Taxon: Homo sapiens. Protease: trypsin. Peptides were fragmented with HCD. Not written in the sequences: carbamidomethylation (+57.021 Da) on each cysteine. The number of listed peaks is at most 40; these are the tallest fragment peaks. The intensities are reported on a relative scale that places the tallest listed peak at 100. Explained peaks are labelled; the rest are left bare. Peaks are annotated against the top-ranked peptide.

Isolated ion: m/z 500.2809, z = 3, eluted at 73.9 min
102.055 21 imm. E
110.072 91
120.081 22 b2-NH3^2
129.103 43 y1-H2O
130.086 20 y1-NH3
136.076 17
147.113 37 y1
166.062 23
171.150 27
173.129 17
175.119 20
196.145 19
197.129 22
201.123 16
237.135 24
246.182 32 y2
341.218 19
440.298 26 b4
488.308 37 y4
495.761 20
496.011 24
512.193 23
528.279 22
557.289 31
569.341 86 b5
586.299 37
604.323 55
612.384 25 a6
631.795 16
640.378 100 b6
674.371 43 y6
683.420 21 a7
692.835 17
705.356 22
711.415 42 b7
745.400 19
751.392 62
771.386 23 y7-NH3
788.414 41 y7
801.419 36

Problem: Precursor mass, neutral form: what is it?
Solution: M = (m/z − 1.00728) × 3 = 1497.821 Da.

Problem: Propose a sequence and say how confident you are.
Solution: VRALEAANGELEVK (very high, 99%)